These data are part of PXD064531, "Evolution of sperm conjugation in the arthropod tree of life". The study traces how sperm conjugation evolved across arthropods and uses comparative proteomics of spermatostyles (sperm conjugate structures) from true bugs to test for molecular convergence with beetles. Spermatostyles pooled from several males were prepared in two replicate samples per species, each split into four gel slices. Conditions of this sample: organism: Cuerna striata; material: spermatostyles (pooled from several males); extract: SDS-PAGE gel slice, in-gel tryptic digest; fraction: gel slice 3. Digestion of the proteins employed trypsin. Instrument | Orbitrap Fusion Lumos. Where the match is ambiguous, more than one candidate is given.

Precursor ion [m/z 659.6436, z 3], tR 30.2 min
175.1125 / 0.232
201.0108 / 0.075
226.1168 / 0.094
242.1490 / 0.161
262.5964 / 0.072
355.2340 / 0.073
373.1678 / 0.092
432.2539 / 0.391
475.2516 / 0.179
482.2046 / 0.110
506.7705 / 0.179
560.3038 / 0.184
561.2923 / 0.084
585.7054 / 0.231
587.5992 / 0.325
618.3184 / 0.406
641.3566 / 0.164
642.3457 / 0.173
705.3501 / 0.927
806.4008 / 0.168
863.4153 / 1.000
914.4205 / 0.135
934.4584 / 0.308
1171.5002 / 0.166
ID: KKDPQSDDEAGTSGEASVR
Estimated confidence: 90%
PTMs: none | Chemical formula: C78H129N25O35 | Theoretical neutral mass: 1975.9083 Da | Error: +0.3 ppm | Explained intensity: 62%
Annotation: 863.4153 y9, 705.3501 y7, 618.3184 y6, 432.2539 y4, 934.4584 y10, 806.4008 y8, 1171.5002 b11, 914.4205 b8, 226.1168 int. PQ, 561.2923 y5